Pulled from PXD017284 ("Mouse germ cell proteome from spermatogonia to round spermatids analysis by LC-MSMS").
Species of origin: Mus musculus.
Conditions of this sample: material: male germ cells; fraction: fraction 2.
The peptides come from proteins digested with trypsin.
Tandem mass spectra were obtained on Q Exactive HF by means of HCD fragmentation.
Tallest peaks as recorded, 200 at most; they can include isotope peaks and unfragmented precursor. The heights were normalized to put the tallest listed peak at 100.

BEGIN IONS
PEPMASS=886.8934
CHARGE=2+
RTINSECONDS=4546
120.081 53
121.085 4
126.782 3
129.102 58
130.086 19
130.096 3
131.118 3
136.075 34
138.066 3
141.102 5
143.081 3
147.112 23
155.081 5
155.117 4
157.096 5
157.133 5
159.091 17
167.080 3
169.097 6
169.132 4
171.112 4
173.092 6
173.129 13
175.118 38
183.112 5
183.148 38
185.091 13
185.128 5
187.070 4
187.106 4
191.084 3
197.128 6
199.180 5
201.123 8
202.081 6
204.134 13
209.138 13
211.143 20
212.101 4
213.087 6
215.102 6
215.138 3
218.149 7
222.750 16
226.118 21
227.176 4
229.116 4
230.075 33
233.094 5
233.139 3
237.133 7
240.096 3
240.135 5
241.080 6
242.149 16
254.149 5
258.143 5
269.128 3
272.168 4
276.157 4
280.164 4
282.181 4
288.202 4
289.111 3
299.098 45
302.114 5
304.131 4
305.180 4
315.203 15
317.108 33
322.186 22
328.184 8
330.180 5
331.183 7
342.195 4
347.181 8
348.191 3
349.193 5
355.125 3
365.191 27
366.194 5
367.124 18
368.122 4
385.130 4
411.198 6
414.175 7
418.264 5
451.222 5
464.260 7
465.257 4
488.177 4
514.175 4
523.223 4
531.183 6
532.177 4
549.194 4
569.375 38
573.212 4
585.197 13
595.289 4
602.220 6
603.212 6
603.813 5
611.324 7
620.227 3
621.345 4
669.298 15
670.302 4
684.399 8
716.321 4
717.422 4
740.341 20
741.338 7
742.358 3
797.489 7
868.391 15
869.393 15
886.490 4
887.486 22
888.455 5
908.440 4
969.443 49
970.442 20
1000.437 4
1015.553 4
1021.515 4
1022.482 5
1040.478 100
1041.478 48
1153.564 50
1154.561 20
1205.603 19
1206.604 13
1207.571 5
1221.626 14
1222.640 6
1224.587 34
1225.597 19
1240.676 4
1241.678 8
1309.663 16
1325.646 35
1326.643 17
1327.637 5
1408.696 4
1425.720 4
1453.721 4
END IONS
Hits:
1) DNSMTAIATQASMEFR - high, 99%
Formula: C72H117N21O27S2 | Calculated monoisotopic mass: 1771.7869 Da | Matched intensity: 46% | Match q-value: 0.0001 | Protein: Ral GTPase-activating protein subunit beta (Ralgapb, A2ACC6) | Taxon: Mus musculus | Residues whose order the peaks leave open: D1-N2, S12-M13
Labelled peaks:
- imm. F, 120.081
- imm. F M+1, 121.085
- TA-H2O internal, 155.081
- AI-CO internal, 157.133
- TA internal, 173.092
- y1, 175.118
- AI internal, 185.128
- a2, 202.081
- b2, 230.075
- MT internal, 233.094
- a3, 289.111
- b3-H2O, 299.098
- MTA internal, 304.131
- b3, 317.108
- y2, 322.186
- y3, 451.222
- b5-H2O, 531.183
- b5, 549.194
- b6-H2O, 602.220
- b6-NH3, 603.212
- b6, 620.227
- y5, 669.298
- y5 M+1, 670.302
- y6, 740.341
- y6 M+1, 741.338
- y7, 868.391
- y7 M+1, 869.393
- y8, 969.443
- y8 M+1, 970.442
- y9, 1040.478
- y9 M+1, 1041.478
- y10, 1153.564
- y10 M+1, 1154.561
- y11-NH3, 1207.571
- y11, 1224.587
- y11 M+1, 1225.597
- y12, 1325.646
- y12 M+1, 1326.643
- y12 M+2, 1327.637
Probably co-isolated: NLHVIDLDDATFLSAK/2 at m/z 886.46, with y1 147.112, y2 218.149, y3 305.180, b3 365.191, y4 418.264, b4 464.260